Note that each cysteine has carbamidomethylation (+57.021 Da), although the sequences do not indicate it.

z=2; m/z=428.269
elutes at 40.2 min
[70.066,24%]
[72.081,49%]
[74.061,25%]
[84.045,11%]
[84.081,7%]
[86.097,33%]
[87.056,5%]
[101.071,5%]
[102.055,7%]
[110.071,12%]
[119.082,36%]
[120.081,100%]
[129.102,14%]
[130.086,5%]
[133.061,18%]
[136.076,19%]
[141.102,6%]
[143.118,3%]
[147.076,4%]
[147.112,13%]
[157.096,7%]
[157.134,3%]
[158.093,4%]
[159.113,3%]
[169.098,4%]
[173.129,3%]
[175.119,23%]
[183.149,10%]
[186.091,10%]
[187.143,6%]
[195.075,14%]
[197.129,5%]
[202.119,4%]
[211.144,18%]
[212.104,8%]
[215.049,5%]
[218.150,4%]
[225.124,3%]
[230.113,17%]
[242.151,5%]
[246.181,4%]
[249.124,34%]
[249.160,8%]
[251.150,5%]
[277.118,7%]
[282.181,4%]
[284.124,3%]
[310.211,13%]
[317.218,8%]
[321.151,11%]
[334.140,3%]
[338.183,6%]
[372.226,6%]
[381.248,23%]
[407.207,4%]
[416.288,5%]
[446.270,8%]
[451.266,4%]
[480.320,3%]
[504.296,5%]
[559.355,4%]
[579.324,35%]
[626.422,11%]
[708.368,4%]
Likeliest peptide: TQPLVAVK 75%
Neutral mass: 854.523 Da
Fragment ions: {"70.066": "Imm-P", "72.081": "Imm-V", "74.061": "a1", "84.045": "Imm-Q-NH3", "84.081": "Imm-K-NH3", "86.097": "Imm-L/I", "101.071": "Imm-Q", "129.102": "y1-H2O", "130.086": "y1-NH3", "147.112": "y1", "202.119": "a2", "212.104": "b2-H2O", "230.113": "b2", "246.181": "y2", "310.211": "internal PLV", "317.218": "y3", "381.248": "internal PLVA", "416.288": "y4", "480.320": "internal PLVAV", "626.422": "y6"}

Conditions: Species listed for the study: Bos taurus and Mus musculus. Conditions of this sample: material: retina serial section; section number: 3. Proteolysis: trypsin. Instrument = Q Exactive HF; fragmentation = HCD.